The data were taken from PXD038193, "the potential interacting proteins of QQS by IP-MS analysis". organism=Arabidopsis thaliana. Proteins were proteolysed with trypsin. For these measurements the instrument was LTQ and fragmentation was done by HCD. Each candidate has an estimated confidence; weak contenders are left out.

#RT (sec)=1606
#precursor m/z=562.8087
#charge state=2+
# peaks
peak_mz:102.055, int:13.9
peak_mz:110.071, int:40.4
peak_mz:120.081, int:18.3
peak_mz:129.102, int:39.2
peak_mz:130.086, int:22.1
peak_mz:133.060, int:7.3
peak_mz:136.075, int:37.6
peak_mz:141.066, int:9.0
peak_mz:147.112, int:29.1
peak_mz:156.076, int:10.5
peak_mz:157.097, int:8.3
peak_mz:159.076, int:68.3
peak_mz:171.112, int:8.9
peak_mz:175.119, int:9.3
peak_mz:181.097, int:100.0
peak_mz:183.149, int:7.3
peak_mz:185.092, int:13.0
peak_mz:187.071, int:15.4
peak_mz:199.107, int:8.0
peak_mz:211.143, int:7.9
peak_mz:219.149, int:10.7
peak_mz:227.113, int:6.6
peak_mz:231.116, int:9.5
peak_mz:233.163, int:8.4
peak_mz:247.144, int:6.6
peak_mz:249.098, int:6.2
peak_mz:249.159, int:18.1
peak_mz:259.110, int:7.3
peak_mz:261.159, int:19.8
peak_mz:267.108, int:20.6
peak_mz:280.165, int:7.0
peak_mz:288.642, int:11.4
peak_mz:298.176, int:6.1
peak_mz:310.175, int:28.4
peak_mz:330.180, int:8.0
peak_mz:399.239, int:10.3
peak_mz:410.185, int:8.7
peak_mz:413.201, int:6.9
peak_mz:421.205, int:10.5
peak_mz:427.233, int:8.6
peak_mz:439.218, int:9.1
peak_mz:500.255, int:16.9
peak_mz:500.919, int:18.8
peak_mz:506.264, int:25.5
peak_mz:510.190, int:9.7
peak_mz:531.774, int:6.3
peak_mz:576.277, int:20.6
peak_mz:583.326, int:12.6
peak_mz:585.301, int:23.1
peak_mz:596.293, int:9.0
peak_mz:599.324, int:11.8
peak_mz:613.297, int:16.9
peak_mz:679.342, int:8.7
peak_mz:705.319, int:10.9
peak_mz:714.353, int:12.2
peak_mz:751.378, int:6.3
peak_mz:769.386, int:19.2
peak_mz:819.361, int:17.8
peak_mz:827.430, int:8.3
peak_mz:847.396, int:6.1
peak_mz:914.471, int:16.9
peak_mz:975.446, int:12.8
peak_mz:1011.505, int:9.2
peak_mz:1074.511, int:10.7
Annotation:
175.119 y1 +R
500.255 y5
599.324 y6 +V
714.353 y7 +D
827.430 y8 +L
914.471 y9 +S
1011.505 y10 +P
506.264 y10++
211.143 b2 +IP
298.176 b3 +S
280.165 b3-H2O
183.149 a2
What it could be:
#1 IPSLDVGPNGR	high
Elemental formula: C48H81N15O16
Theoretical neutral mass: 1123.5986 Da
Explained intensity: 14%
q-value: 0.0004
Stretches of unproven order: G7-G10